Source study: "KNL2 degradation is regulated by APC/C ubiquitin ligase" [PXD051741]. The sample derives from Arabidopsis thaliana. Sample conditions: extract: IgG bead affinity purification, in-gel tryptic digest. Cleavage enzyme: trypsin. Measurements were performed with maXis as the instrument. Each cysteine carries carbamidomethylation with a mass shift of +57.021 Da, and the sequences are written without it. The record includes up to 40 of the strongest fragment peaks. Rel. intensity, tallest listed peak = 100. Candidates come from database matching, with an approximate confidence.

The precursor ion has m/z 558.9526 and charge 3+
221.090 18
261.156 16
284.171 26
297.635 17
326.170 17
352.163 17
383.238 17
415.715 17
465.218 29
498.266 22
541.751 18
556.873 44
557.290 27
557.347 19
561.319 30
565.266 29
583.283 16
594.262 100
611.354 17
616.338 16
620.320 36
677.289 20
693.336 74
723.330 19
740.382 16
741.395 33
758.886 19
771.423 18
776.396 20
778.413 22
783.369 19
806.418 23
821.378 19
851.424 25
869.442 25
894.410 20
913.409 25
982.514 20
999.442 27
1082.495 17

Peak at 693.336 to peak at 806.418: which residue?
The difference is 113.082, which corresponds to leucine or isoleucine (L/I), residue mass 113.084.

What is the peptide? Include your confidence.
HQAQEVLEELDVHK 0.99

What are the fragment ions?
284.171 y_2, 383.238 y_3, 498.266 y_4, 611.354 y_5, 740.382 y_6, 869.442 y_7, 982.514 y_8, 465.218 b_4, 594.262 b_5, 297.635 b_5++, 693.336 b_6, 806.418 b_7, 851.424 y_7-H2O, 352.163 internal DVH